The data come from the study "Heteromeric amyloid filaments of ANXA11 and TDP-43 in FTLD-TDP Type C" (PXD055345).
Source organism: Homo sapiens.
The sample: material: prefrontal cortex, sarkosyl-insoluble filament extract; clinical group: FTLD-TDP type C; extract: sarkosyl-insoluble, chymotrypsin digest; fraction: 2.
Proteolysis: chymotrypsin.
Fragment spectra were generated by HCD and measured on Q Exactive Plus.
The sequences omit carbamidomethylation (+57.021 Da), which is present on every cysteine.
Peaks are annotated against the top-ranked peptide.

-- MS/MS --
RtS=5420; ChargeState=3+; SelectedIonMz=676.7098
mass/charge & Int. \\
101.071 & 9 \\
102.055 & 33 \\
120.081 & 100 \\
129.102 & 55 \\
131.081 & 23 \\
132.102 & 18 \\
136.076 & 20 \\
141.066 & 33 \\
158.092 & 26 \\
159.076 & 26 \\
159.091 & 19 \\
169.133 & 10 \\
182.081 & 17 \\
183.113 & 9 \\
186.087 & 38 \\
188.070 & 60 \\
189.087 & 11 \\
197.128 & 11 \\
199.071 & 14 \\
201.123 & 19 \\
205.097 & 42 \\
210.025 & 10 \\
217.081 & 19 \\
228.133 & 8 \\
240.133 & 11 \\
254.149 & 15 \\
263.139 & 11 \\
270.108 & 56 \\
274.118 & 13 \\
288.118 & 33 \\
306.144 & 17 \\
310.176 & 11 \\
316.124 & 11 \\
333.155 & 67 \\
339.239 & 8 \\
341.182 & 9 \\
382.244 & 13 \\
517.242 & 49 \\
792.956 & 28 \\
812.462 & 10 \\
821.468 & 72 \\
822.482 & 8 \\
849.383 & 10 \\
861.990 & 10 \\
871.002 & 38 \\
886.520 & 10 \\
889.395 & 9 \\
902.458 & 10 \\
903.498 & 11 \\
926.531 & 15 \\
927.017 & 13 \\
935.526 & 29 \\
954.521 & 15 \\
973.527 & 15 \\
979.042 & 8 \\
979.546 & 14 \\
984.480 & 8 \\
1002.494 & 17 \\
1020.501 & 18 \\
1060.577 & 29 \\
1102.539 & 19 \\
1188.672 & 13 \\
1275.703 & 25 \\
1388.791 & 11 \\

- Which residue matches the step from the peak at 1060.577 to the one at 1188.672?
  Here the gap is 128.095, a match for lysine (K) with its residue mass of 128.095.

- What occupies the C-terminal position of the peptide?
  W (tryptophan).

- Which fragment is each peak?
    205.097 y1
  306.144 y2
  886.520 y7
  1060.577 y9
  1188.672 y10
  1275.703 y11
  1388.791 y12
  792.956 y14^2
  821.468 y15^2
  871.002 y16^2
  935.526 y17^2
  979.042 y18^2
  159.076 b2
  288.118 b3
  861.990 b17^2
  812.462 y15-H2O^2
  927.017 y17-NH3^2
  141.066 b2-H2O
  270.108 b3-H2O
  131.081 a2
  169.133 int. PV-CO
  183.113 int. LS-H2O
  189.087 int. SE-CO
  197.128 int. PV
  199.071 int. SE-H2O
  201.123 int. LS
  217.081 int. SE
  254.149 int. VGP
  102.055 imm E
  159.091 imm W
  979.546 y18^2 isotope

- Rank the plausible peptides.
  ASEVGPVLSKSSPRLITTW, probability 99%

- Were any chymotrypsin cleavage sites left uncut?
  missed=2; after L8 and L15.

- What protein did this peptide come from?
  Transmembrane protein 19 (TMEM19, Q96HH6), residues 189 to 207.